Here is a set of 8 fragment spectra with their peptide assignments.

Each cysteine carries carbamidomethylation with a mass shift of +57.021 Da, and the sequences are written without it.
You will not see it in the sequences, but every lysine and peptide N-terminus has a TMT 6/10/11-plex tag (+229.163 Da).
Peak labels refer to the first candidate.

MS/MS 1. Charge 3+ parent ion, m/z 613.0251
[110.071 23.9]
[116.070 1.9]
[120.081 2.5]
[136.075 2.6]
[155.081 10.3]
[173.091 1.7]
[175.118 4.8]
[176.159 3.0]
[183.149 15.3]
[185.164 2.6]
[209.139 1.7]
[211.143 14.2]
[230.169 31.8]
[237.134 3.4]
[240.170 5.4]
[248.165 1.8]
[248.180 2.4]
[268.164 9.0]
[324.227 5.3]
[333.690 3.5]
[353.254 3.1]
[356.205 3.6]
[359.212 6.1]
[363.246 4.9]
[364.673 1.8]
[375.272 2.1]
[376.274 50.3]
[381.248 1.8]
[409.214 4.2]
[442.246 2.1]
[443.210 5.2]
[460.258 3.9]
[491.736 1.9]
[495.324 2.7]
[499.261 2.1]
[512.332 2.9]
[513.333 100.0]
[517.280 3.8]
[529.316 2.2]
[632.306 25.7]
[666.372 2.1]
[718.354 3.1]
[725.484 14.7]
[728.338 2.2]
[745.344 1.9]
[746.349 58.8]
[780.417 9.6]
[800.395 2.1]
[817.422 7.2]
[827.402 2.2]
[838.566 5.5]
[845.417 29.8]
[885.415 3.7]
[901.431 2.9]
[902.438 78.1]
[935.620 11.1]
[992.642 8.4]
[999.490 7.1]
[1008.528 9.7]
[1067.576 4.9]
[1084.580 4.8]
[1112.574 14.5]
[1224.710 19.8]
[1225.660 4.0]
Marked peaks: 110.07 H immonium | 155.08 internal-GP | 183.15 internal-PL-CO | 209.14 internal-VH-CO | 211.14 internal-PL | 230.17 tag ion | 237.13 internal-VH | 268.16 internal-GPL | 324.23 internal-PLI | 359.21 b1 | 363.25 y4^2+ | 376.27 y1 | 381.25 internal-GPLI | 442.25 b2-H2O | 460.26 b2 | 495.32 y2-H2O | 513.33 y2 | 517.28 b3 | 632.31 b4 | 718.35 a5 | 725.48 y4 | 728.34 b5-H2O | 746.35 b5 | 817.42 a6 | 827.40 b6-H2O | 838.57 y5 | 845.42 b6 | 885.42 b7-NH3 | 902.44 b7 | 935.62 y6 | 992.64 y7 | 999.49 b8 | 1084.58 a9 | 1112.57 b9 | 1225.66 b10
First choice: ETGDNVGPLIVHK, probability 99%
PTMs: only the fixed ones; Calculated monoisotopic mass: 1836.0511 Da; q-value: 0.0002; Neutral mass: 1836.053 Da

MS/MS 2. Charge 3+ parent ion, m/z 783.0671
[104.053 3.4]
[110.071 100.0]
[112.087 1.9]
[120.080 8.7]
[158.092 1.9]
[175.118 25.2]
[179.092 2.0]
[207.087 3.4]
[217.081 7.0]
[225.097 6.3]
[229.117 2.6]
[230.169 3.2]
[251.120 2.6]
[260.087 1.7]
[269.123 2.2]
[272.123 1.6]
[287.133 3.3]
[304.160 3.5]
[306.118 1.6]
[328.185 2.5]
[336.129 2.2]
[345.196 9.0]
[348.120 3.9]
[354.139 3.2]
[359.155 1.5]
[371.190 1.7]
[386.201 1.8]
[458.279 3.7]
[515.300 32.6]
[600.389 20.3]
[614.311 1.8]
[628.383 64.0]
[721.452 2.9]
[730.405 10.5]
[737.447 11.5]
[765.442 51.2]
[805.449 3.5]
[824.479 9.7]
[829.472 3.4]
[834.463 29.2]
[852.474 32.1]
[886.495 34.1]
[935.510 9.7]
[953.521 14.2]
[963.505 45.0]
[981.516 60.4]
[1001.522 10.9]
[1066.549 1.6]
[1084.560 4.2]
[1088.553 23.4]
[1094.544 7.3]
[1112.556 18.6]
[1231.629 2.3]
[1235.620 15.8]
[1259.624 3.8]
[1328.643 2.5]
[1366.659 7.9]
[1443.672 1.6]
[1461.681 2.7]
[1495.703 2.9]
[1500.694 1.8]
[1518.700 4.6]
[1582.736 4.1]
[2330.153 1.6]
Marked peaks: 104.05 M immonium | 110.07 H immonium | 112.09 R-NH3 immonium | 120.08 F immonium | 158.09 y1-NH3 | 175.12 y1 | 207.09 internal-HS-H2O | 217.08 internal-SE | 225.10 internal-HS | 229.12 internal-DL | 230.17 tag ion | 260.09 internal-SDG | 272.12 internal-DGV | 287.13 y2-NH3 | 304.16 y2 | 328.19 internal-VDL | 336.13 internal-HSE-H2O | 345.20 b1 | 348.12 internal-SEM | 354.14 internal-HSE | 359.16 internal-SDGV | 371.19 internal-DGVV | 386.20 y3-NH3 | 458.28 b2 | 515.30 b3 | 600.39 a4 | 614.31 y5-NH3 | 628.38 b4 | 730.41 y6 | 737.45 a5 | 765.44 b5 | 824.48 a6 | 829.47 y7 | 834.46 b6-H2O | 852.47 b6 | 886.50 y8 | 953.52 a7 | 963.51 b7-H2O | 981.52 b7 | 1001.52 y9 | 1084.56 a8 | 1088.55 y10 | 1094.54 b8-H2O | 1112.56 b8 | 1231.63 a9 | 1235.62 y11 | 1259.62 b9 | 1328.64 b10-H2O | 1366.66 y12 | 1443.67 b11-H2O | 1461.68 b11 | 1495.70 y13 | 1500.69 b12-H2O | 1518.70 b12 | 1582.74 y14
First choice: DLGIHSEMFSDGVVDLVER, probability 99%
PTMs: only the fixed ones; Calculated monoisotopic mass: 2346.1729 Da; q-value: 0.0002; Neutral mass: 2346.179 Da

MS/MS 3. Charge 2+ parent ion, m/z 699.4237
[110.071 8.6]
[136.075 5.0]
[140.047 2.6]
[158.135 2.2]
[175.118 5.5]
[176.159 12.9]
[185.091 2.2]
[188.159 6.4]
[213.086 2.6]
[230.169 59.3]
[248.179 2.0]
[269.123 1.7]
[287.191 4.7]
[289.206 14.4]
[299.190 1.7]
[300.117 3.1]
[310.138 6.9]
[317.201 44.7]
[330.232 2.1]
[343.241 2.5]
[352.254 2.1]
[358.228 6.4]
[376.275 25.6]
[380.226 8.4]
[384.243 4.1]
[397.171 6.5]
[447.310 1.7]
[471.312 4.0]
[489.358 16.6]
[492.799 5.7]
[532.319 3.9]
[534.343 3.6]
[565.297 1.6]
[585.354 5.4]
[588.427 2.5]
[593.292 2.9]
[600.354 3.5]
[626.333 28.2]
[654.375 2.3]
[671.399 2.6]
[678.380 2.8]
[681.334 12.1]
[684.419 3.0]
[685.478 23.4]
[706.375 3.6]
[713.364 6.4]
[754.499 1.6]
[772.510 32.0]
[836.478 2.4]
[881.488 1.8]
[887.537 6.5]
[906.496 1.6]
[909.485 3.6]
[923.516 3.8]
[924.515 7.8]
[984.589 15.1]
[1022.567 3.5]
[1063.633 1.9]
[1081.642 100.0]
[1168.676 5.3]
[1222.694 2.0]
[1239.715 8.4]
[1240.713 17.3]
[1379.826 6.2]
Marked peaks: 185.09 internal-SP | 213.09 internal-PD | 230.17 tag ion | 289.21 a1 | 300.12 internal-PDS | 310.14 internal-PPD | 317.20 b1 | 343.24 y4^2+ | 376.28 y1 | 397.17 internal-PPDS | 489.36 y2 | 492.80 y7^2+ | 532.32 y8-H2O^2+ | 588.43 y3 | 593.29 internal-PPDSPV | 626.33 b4 | 685.48 y4 | 713.36 b5 | 754.50 y5-H2O | 772.51 y5 | 881.49 a7 | 887.54 y6 | 909.49 b7 | 984.59 y7 | 1022.57 b8 | 1063.63 y8-H2O | 1081.64 y8
First choice: SPPDSPVLK, probability 99%
PTMs: only the fixed ones; Calculated monoisotopic mass: 1396.8332 Da; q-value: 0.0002; Neutral mass: 1396.833 Da

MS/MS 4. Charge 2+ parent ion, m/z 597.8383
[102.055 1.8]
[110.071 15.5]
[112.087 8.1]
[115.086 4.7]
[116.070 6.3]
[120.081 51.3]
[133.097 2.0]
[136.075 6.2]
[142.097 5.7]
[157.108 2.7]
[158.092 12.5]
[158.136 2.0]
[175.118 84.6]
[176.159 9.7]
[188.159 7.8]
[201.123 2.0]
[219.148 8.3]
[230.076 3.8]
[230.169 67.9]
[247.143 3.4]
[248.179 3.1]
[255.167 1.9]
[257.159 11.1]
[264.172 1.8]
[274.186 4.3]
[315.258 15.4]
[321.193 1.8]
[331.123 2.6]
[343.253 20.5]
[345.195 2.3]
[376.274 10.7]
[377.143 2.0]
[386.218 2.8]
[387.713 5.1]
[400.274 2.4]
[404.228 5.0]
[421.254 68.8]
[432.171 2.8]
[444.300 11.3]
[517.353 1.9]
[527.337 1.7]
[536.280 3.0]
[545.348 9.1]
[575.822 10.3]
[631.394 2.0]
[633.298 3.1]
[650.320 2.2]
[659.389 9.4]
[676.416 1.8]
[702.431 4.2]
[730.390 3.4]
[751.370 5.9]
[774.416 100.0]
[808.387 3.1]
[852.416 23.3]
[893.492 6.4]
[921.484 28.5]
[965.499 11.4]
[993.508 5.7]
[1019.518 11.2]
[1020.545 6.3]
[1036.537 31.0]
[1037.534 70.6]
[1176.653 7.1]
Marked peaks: 112.09 R-NH3 immonium | 120.08 F immonium | 157.11 y1-H2O | 158.09 y1-NH3 | 175.12 y1 | 219.15 internal-FV-CO | 230.08 internal-ND | 230.17 tag ion | 247.14 internal-FV | 257.16 y2-NH3 | 274.19 y2 | 315.26 a1 | 331.12 internal-TND | 343.25 b1 | 377.14 internal-NDF | 404.23 y3-NH3 | 421.25 y3 | 432.17 internal-TTND | 444.30 b2 | 517.35 a3 | 527.34 b3-H2O | 536.28 y4 | 545.35 b3 | 631.39 a4 | 633.30 y5-NH3 | 650.32 y5 | 659.39 b4 | 751.37 y6 | 774.42 b5 | 852.42 y7 | 893.49 a6 | 921.48 b6 | 1020.55 b7
First choice: LTTNDFVR, probability 99%
PTMs: only the fixed ones; Calculated monoisotopic mass: 1193.6607 Da; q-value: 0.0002; Neutral mass: 1193.662 Da

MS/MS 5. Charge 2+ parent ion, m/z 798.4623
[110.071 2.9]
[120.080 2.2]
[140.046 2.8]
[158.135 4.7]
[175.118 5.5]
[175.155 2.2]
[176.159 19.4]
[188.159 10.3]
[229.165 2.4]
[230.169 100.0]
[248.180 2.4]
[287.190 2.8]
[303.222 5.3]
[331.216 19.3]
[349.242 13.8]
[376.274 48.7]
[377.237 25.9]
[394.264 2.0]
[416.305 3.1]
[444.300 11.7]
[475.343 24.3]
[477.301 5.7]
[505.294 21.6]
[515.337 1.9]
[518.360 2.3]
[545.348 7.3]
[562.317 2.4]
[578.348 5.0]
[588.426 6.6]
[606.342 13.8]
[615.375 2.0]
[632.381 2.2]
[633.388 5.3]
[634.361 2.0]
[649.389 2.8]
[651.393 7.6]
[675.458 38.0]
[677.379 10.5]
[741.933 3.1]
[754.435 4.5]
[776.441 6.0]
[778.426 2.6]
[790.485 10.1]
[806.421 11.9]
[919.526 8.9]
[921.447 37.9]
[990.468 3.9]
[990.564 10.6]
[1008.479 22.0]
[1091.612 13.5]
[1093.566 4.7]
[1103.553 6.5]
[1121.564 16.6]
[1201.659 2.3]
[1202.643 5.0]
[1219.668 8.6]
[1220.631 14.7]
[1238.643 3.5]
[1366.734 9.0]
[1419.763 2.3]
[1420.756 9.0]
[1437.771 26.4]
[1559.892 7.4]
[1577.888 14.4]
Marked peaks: 120.08 F immonium | 230.17 tag ion | 349.24 a1 | 376.27 y1 | 377.24 b1 | 475.34 y2 | 477.30 a2 | 505.29 b2 | 578.35 a3 | 588.43 y3 | 606.34 b3 | 649.39 a4 | 675.46 y4 | 677.38 b4 | 778.43 a5 | 790.49 y5 | 806.42 b5 | 919.53 y6 | 921.45 b6 | 990.47 b7-H2O | 990.56 y7 | 1008.48 b7 | 1091.61 y8 | 1093.57 a8 | 1103.55 b8-H2O | 1121.56 b8 | 1201.66 y9-H2O | 1219.67 y9 | 1220.63 b9
First choice: FQTAEDSIVK, probability 90%
PTMs: only the fixed ones; Calculated monoisotopic mass: 1594.8972 Da; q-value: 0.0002; Neutral mass: 1594.910 Da

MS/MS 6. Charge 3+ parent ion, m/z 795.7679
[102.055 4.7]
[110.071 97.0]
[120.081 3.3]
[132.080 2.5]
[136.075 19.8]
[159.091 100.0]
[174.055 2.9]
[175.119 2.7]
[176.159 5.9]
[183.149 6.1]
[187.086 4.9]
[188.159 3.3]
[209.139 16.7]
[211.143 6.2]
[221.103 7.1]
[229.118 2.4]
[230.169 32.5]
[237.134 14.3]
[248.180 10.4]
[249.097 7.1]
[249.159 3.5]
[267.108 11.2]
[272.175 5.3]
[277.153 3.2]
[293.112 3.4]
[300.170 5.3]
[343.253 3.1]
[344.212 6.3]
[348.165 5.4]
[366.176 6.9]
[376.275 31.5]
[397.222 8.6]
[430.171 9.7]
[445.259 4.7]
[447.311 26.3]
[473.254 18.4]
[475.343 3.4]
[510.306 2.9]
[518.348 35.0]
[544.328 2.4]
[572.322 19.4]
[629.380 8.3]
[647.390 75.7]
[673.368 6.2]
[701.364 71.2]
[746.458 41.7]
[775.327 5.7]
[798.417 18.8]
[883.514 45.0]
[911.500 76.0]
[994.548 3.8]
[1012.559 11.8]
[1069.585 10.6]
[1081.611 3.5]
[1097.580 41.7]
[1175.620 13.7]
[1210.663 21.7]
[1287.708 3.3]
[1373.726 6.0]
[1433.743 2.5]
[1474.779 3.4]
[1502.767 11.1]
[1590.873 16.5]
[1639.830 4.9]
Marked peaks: 102.06 E immonium | 110.07 H immonium | 136.08 Y immonium | 159.09 W immonium | 183.15 internal-PL-CO | 209.14 internal-HV-CO | 211.14 internal-PL | 229.12 internal-EV | 230.17 tag ion | 237.13 internal-HV | 249.10 internal-EH-H2O | 249.16 internal-LY-CO | 267.11 internal-EH | 272.18 internal-LW-CO | 277.15 internal-LY | 293.11 internal-YE | 300.17 internal-LW | 344.21 b1 | 348.17 internal-EHV-H2O | 366.18 internal-EHV | 376.28 y1 | 397.22 internal-PLW | 430.17 internal-YEH | 445.26 a2 | 447.31 y2 | 473.25 b2 | 510.31 internal-PLWL | 518.35 y3 | 544.33 a3 | 572.32 b3 | 629.38 y4-H2O | 647.39 y4 | 673.37 a4 | 701.36 b4 | 746.46 y5 | 798.42 b5 | 883.51 y6 | 911.50 b6 | 994.55 y7-H2O | 1012.56 y7 | 1069.59 a7 | 1097.58 b7 | 1175.62 y8 | 1210.66 b8 | 1373.73 b9 | 1474.78 y10 | 1502.77 b10 | 1639.83 b11
First choice: NEVEPLWLYEHVEAAK, probability 99%
PTMs: only the fixed ones; Calculated monoisotopic mass: 2384.2782 Da; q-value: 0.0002; Neutral mass: 2384.282 Da

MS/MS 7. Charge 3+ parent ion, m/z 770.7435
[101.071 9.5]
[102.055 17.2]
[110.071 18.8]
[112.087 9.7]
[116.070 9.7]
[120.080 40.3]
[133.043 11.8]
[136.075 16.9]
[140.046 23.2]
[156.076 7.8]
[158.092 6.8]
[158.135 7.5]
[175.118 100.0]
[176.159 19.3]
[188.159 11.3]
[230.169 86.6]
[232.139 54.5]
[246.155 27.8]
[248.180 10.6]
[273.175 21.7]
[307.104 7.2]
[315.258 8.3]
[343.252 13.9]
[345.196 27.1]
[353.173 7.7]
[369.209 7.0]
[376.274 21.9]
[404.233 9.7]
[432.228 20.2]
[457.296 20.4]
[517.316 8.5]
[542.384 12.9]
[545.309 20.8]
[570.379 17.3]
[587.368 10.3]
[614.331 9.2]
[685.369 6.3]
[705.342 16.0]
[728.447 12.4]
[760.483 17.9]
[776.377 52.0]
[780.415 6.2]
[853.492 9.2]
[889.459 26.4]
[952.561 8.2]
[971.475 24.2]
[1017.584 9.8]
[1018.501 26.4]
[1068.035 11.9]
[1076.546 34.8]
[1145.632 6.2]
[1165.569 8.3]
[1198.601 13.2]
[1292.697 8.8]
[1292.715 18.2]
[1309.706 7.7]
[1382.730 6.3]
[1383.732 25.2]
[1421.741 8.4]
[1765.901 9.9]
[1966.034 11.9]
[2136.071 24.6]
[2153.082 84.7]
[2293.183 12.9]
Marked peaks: 101.07 Q immonium | 102.06 E immonium | 112.09 R-NH3 immonium | 120.08 F immonium | 133.04 C(cam) immonium | 158.09 y1-NH3 | 175.12 y1 | 230.17 tag ion | 345.20 b1 | 404.23 a2 | 432.23 b2 | 517.32 a3 | 545.31 b3 | 705.34 b4 | 728.45 internal-QELK | 760.48 y4 | 776.38 b5 | 889.46 b6 | 1017.58 y6 | 1018.50 b7 | 1145.63 y7 | 1165.57 b8 | 1292.72 y8 | 1421.74 y9 | 1765.90 y12 | 1966.03 y14 | 2136.07 b14
First choice: DSICALEFQQELKDR, probability 99%
PTMs: only the fixed ones; Calculated monoisotopic mass: 2309.2091 Da; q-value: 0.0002; Neutral mass: 2309.209 Da

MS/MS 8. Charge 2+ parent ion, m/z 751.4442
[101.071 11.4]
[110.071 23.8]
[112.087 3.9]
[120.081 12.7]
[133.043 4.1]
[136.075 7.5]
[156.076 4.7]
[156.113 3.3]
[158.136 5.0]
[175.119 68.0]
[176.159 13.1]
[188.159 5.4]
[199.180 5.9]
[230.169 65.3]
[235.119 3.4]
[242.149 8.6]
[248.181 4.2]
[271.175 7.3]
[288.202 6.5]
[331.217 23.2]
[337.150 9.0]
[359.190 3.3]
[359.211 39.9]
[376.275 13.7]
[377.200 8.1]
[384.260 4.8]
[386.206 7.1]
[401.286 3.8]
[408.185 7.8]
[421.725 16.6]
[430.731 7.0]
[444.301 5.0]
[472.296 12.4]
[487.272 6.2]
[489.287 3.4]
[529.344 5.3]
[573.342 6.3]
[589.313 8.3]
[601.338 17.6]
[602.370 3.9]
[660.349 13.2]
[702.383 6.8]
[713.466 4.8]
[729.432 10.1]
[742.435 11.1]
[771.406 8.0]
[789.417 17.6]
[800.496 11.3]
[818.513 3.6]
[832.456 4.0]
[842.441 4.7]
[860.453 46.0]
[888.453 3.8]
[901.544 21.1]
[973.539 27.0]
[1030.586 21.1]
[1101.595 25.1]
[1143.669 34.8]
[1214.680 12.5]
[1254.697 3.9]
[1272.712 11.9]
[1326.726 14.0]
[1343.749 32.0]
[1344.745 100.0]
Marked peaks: 101.07 Q immonium | 112.09 R-NH3 immonium | 175.12 y1 | 230.17 tag ion | 242.15 internal-LQ | 271.18 y2-NH3 | 288.20 y2 | 331.22 a1 | 359.21 b1 | 384.26 y3-NH3 | 401.29 y3 | 444.30 a2 | 472.30 b2 | 529.34 y4 | 573.34 a3 | 601.34 b3 | 702.38 b4 | 713.47 y6 | 742.44 precursor-H2O^2+ | 771.41 b5-H2O | 789.42 b5 | 800.50 y7 | 832.46 a6 | 842.44 b6-H2O | 860.45 b6 | 901.54 y8 | 973.54 b7 | 1030.59 y9 | 1101.60 b8 | 1143.67 y10 | 1214.68 b9
First choice: ELETSALQLIR, probability 99%
PTMs: only the fixed ones; Calculated monoisotopic mass: 1500.8714 Da; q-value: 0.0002; Neutral mass: 1500.874 Da

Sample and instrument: Species: Nematostella vectensis. The protease here was trypsin. MS/MS acquired on Q Exactive.